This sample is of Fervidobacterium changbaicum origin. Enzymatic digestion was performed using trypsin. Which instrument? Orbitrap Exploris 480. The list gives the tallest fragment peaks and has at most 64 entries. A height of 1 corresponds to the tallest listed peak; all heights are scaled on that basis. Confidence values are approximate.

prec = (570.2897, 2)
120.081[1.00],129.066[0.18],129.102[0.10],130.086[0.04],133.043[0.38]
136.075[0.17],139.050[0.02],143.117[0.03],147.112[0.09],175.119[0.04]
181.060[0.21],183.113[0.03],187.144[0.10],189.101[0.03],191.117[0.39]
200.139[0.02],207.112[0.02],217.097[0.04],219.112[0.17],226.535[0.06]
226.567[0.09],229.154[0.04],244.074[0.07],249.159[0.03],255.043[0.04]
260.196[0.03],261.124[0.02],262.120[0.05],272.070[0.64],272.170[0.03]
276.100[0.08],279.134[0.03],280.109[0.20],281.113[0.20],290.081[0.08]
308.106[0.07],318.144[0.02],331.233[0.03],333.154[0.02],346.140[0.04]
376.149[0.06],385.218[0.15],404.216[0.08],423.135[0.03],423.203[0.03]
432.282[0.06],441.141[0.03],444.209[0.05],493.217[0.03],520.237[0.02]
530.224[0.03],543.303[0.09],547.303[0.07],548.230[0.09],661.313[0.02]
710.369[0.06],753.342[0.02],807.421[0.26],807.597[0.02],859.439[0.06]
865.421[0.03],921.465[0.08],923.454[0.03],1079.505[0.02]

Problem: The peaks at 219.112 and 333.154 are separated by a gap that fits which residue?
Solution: The gap comes to 114.042. The residue that fits is asparagine (N), residue mass 114.043.

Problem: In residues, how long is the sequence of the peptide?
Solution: 10 residues.

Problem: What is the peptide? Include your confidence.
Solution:
#1 AFNPYDTAIK (99%)

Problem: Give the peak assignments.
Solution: 147.112 -> y1; 260.196 -> y2; 331.233 -> y3; 432.282 -> y4; 547.303 -> y5; 710.369 -> y6; 807.421 -> y7; 404.216 -> y7^2; 921.465 -> y8; 219.112 -> b2; 333.154 -> b3; 129.102 -> y1-H2O; 130.086 -> y1-NH3; 191.117 -> a2; 376.149 -> internal PYD; 548.230 -> internal PYDTA; 661.313 -> internal PYDTAI; 120.081 -> imm. F; 136.075 -> imm. Y

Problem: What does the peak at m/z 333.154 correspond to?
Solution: The signal at m/z 333.154 corresponds to b3, namely the first 3 residues (AFN), charge 1+.

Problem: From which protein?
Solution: Amidohydrolase (CBS1_09760, A0ABX5QU55), residues 93 to 102.

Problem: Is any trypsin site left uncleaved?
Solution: There are none.

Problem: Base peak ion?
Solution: m/z 120.081 is imm. F: the immonium ion of phenylalanine.